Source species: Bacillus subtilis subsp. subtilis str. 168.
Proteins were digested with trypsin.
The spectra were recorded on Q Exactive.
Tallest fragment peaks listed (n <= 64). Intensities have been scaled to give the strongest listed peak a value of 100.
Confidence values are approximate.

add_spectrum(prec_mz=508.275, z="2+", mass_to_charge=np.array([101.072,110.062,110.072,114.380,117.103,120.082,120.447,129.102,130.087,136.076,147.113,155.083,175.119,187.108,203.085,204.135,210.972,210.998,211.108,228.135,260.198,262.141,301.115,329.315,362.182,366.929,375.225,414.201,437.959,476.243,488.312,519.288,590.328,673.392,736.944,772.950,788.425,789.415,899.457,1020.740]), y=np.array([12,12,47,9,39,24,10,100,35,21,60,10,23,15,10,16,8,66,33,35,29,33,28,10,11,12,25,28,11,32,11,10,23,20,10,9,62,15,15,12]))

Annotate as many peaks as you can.
m/z 147.113: y1
m/z 262.141: y2
m/z 375.225: y3
m/z 488.312: y4
m/z 673.392: y6
m/z 788.425: y7
m/z 228.135: b2
m/z 129.102: y1-H2O
m/z 130.087: y1-NH3
m/z 899.457: y8-NH3
m/z 211.108: b2-NH3
m/z 301.115: internal-QDG
m/z 414.201: internal-DGQI
m/z 101.072: imm. Q

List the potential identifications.
VQDGQIIDK
Estimated probability: 99%